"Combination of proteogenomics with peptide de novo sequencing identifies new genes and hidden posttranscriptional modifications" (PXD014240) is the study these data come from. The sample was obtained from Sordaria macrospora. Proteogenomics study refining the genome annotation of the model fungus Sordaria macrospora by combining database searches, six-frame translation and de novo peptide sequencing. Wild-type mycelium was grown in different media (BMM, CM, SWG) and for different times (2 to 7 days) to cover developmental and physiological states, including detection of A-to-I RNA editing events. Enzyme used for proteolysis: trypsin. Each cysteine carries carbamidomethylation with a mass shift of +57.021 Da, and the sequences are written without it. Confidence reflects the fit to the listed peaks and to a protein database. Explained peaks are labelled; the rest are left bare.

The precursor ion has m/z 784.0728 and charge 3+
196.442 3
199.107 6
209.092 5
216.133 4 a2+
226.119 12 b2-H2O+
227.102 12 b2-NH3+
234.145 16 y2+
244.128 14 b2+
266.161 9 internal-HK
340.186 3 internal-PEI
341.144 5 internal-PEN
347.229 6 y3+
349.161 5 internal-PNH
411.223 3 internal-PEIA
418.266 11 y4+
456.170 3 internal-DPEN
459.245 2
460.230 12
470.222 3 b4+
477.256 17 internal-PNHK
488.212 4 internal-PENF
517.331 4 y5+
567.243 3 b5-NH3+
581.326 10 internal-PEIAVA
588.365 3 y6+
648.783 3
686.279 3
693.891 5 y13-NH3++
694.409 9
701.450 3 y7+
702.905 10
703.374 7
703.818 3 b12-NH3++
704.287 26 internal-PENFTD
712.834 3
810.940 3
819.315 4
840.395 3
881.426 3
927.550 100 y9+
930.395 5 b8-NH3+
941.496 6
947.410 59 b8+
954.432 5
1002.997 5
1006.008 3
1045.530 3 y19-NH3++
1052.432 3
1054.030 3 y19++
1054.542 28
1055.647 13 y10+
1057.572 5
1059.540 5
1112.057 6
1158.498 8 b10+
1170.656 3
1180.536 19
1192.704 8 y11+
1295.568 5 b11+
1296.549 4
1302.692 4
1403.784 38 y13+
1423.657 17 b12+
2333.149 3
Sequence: KDPENFTDPNHKPEIAVALSK (secure)
Molecular formula: C104H164N28O34 | Mass error: +0.0 ppm | Share of listed intensity explained: 72% | Bonds covered: 12 of 20 | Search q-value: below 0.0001 | Source protein: Mannose-6-phosphate isomerase (SMACR_09165, A0A8S8ZWY9) | Position in protein: 125-145 | Precursor neutral mass: 2349.197 Da | Stretches of unproven order: K1-D2, P3-E4, N5-D8, P9-N10, P13-E14, S20-K21